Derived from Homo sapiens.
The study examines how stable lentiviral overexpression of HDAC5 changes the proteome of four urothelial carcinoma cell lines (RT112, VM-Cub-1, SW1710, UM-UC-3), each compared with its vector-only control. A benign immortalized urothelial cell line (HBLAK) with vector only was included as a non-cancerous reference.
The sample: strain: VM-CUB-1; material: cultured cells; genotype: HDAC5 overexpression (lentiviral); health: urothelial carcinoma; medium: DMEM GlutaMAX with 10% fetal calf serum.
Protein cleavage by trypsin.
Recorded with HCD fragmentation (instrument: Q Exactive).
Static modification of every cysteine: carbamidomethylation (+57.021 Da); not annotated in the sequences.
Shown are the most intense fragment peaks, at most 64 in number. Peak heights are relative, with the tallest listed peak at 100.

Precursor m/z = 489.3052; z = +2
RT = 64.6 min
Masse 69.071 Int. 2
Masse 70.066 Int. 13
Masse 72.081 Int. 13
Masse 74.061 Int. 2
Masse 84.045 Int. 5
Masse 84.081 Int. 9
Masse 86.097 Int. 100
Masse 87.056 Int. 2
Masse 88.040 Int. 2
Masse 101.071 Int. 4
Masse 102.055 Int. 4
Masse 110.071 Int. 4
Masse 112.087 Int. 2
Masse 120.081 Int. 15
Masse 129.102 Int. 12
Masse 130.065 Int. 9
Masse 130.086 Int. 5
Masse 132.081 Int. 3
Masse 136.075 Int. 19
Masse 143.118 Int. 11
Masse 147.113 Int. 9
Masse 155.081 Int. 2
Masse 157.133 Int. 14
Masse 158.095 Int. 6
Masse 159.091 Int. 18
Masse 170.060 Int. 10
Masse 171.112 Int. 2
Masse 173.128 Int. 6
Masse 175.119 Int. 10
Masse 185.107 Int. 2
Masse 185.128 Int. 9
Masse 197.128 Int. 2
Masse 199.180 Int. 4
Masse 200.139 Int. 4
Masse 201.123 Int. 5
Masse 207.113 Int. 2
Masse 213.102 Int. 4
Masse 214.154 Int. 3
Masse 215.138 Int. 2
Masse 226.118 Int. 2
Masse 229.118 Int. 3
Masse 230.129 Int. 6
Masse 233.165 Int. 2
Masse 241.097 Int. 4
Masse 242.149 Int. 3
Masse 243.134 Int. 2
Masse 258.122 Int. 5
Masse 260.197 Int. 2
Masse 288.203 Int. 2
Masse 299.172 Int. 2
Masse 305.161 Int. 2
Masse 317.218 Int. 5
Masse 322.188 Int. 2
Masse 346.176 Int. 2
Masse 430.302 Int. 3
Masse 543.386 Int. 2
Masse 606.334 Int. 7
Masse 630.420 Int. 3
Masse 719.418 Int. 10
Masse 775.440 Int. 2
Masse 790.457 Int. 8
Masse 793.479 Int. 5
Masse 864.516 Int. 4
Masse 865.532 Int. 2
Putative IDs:
1. IAYSLLGLK 99%
Mods: none; Chemical formula: C47H80N10O12; Monoisotopic mass: 976.5957 Da; Bonds covered: 8 of 8; Source protein: Ephrin type-A receptor 2 (EPHA2, P29317); Position in protein: 958-966; Precursor neutral mass: 976.596 Da; Residues whose order the peaks leave open: none
Marked peaks: {"Imm-K-NH3": 84.081, "Imm-L/I": 86.097, "y1-H2O": 129.102, "y1-NH3": 130.086, "Imm-Y": 136.075, "internal LG-CO": 143.118, "y1": 147.113, "a2": 157.133, "internal LG": 171.112, "internal SL-CO": 173.128, "b2": 185.128, "internal SL": 201.123, "y2": 260.197, "y3": 317.218, "y4": 430.302, "y5": 543.386, "y6": 630.420, "y7": 793.479, "y8": 864.516}